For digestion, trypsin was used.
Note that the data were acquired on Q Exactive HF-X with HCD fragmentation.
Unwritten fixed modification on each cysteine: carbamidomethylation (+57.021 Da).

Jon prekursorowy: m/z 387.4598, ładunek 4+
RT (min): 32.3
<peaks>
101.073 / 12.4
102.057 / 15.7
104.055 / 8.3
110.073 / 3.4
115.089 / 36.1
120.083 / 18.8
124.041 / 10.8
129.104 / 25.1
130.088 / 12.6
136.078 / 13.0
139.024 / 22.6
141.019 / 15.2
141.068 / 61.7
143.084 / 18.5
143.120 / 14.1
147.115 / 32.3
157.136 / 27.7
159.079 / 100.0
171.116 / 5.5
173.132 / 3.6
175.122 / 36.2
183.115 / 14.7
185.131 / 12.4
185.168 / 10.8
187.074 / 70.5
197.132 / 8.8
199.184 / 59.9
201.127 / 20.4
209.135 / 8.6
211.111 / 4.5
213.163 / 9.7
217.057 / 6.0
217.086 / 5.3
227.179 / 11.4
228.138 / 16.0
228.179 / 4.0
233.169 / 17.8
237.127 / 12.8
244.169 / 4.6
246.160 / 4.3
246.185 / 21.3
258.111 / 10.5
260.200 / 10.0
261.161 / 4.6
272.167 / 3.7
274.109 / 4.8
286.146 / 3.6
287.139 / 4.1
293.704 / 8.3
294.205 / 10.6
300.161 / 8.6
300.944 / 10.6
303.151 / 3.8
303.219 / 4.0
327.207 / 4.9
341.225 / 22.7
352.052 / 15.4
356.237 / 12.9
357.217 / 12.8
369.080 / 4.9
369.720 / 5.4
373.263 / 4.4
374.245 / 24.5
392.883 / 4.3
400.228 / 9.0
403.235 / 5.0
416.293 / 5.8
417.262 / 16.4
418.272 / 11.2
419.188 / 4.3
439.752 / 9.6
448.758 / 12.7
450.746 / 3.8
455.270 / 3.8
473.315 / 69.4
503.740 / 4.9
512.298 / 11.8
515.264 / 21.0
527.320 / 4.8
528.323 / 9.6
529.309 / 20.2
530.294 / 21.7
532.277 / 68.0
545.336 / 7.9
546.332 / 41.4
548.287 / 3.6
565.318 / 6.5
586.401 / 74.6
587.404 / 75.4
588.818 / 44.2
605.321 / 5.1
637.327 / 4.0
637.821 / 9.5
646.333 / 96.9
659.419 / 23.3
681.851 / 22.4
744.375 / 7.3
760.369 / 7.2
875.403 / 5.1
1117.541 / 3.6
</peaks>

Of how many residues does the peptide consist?
13 amino acid residues.

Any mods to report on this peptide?
No.

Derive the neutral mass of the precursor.
1545.810 Da, obtained as 4 × (m/z − 1.00728).

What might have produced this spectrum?
LAADIYRPDDNKR
Probability: 0.99

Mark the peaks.
immonium Y 136.08; a2 157.14; y1 175.12; b2 185.13; y3++ 209.14; internal-AAD 258.11; internal-ADI 300.16; y2 303.22; y9+++ 392.88; y3 417.26; y7++ 450.75; y4-NH3 515.26; y8++ 532.28; internal-DIYR 548.29; y9++ 588.82; y10-H2O++ 637.33; y10-NH3++ 637.82; y10++ 646.33; y11++ 681.85; y6 744.38